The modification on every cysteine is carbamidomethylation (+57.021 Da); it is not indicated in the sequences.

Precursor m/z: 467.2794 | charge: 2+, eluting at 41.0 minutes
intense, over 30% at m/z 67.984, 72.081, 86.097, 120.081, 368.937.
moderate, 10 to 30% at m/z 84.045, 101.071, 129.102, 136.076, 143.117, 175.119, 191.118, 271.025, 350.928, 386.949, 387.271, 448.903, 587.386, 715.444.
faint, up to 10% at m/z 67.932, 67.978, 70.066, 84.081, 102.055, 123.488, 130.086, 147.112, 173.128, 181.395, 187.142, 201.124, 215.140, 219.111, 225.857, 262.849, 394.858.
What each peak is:
86.097  L/I immonium
120.081  F immonium
72.081  V immonium
84.045  Q-NH3 immonium
191.118  a2+
587.386  y5+
715.444  y6+
387.271  y3+
101.071  Q immonium
175.119  y1+
219.111  b2+
201.124  SI internal
173.128  SI-CO internal
Interpretation: FAQSILVR
How sure: good
PTMs: none; Molecular formula: C43H72N12O11; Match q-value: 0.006; From protein: pyruvate, phosphate dikinase (GSPATT00012163001, A0D0P4); Residues: 299-306; Taxon: Paramecium tetraurelia; Precursor neutral mass: 932.544 Da; Residues whose order the peaks leave open: F1-A2, S4-I5, L6-V7

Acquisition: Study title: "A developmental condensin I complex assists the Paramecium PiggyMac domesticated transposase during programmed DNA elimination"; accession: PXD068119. Organism(s): Paramecium tetraurelia. Protein cleavage by trypsin. Run on timsTOF Pro 2.